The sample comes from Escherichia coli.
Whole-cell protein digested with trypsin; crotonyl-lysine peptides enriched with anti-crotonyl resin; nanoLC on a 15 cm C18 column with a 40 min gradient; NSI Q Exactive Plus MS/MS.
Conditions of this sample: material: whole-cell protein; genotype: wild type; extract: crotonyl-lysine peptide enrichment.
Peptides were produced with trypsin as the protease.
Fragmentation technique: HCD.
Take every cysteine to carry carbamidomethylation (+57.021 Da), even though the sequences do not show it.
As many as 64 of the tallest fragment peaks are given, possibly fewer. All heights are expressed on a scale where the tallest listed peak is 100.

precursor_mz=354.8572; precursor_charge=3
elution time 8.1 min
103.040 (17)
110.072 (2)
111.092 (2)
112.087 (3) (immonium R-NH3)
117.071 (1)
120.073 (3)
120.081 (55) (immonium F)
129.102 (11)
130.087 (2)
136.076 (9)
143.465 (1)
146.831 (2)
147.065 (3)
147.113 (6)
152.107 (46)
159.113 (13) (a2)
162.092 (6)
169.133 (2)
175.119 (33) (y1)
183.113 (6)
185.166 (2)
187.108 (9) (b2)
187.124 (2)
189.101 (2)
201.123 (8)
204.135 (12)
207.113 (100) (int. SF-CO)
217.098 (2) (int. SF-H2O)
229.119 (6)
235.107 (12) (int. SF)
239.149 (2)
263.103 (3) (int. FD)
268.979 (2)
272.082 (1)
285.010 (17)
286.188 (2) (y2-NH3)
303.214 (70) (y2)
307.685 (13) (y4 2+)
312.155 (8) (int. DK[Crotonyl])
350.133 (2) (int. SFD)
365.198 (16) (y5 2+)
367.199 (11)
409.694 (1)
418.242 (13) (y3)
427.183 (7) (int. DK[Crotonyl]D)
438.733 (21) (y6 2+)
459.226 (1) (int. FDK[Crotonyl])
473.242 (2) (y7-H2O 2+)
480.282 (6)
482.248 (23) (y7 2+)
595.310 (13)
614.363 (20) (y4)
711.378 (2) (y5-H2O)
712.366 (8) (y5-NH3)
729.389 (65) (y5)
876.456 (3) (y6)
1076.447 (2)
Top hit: VSFDK[Crotonyl]DKR
Match confidence: 0.99
Other possibilities: none found
PTMs: crotonylation on K5
Elemental formula: C47H75N13O15
Calculated monoisotopic mass: 1061.5506 Da
Precursor error: -0.7 ppm
Cleavages seen: 7 of 7
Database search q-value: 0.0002
From protein: Chaperone protein HtpG (htpG, P0A6Z5)
Organism: Escherichia coli